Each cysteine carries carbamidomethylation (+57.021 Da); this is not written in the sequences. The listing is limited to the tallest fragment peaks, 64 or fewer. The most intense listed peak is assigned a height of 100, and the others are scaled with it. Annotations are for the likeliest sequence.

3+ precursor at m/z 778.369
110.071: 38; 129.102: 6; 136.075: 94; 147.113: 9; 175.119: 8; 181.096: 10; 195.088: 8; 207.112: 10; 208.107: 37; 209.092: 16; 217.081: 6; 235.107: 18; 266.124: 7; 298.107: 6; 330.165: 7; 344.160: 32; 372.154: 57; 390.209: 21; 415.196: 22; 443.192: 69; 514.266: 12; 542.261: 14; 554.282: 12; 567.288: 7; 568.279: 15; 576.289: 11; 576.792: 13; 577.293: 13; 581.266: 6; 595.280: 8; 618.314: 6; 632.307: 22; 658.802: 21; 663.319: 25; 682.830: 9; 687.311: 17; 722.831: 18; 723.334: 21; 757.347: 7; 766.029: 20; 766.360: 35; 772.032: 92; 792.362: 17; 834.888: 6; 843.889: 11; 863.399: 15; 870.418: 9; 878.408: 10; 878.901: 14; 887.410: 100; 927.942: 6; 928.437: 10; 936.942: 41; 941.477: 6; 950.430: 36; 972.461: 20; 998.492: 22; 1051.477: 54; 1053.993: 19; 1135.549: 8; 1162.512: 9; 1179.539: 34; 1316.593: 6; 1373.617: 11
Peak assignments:
- imm H, 110.07
- imm Y, 136.08
- y1, 175.12
- int GH, 195.09
- int YA-CO, 207.11
- b2-H2O, 208.11
- b2-NH3, 209.09
- int SE, 217.08
- int YA, 235.11
- int HQ, 266.12
- int SEL, 330.17
- b3-NH3, 372.15
- y4, 390.21
- b4-NH3, 443.19
- b5-NH3, 542.26
- b11-H2O++, 568.28
- y5, 576.29
- y5 13C, 577.29
- y11-H2O++, 581.27
- b12-H2O++, 632.31
- y12++, 658.80
- y6, 663.32
- b13-H2O++, 682.83
- y13++, 687.31
- y14++, 722.83
- y14++ 13C, 723.33
- b7-H2O, 757.35
- p-H2O+++, 772.03
- y7, 792.36
- y16-H2O++, 834.89
- y16++, 843.89
- y8, 863.40
- y17-H2O++, 878.41
- b17++, 878.90
- y17++, 887.41
- y18-H2O++, 927.94
- y18-NH3++, 928.44
- y18++, 936.94
- b9-H2O, 941.48
- y9, 950.43
- y19++, 972.46
- b10-H2O, 998.49
- y10, 1051.48
- y20++, 1053.99
- b11-H2O, 1135.55
- y11-NH3, 1162.51
- y11, 1179.54
- y12, 1316.59
- y13, 1373.62
Match: QPYAVSELAGHQTSAESWGTGR as its M+1 isotope 0.90
Protein: Large ribosomal subunit protein uL4 (RPL4, P36578)
Position in protein: 50-71
Neutral mass: 2332.085 Da (M+1 peak)

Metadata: Source species: Homo sapiens. Experimental condition: material: cell line; strain: TYKNUCP. enzyme=trypsin. Fragmentation: HCD.